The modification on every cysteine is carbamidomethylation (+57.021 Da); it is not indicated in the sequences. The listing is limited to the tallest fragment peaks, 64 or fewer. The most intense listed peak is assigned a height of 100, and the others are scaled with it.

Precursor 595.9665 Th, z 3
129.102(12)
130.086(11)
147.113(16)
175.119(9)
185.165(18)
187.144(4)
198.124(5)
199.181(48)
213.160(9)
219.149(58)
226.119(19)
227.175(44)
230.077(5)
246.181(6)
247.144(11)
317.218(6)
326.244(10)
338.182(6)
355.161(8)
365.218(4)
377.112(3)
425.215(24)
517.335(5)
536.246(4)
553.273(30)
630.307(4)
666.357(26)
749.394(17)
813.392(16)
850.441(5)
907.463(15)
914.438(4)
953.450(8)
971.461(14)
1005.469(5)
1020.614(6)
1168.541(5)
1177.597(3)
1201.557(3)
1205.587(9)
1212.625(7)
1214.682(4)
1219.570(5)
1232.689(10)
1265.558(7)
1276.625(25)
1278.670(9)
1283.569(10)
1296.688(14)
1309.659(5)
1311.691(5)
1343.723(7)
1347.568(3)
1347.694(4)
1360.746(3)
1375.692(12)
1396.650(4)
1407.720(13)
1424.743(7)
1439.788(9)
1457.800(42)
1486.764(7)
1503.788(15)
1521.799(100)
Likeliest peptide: ILVLDGGM(ox)GTM(ox)IQSYR - 0.99
Modifications: oxidation on M8 and oxidation on M11
Chemical formula: C76H128N20O25S2
Monoisotopic mass: 1784.8801 Da
Mass error: -1.4 ppm
Bond coverage: 11 of 15
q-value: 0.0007
Order taken from the database: D5-M8
Identified fragments:
199.181 a(2)
227.175 b(2)
553.273 y(4)
666.357 y(5)
425.215 y(3)
749.394 y(6)-CH4SO
813.392 y(6)
907.463 y(8)-CH4SO
971.461 y(8)
326.244 b(3)
1283.569 y(12)-CH4SO
175.119 y(1)
953.450 y(8)-H2O
338.182 y(2)
230.077 internal DGG
1168.541 y(11)-CH4SO
850.441 y(7)-CH4SO
914.438 y(7)
536.246 y(4)-NH3
1396.650 y(13)-CH4SO
377.112 internal DGGM(ox)
1347.568 y(12)

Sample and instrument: Protease: trypsin. For these measurements the instrument was Q Exactive. The peak lists were processed by MaxQuant, which moves fragments of known charge to their 1+ m/z.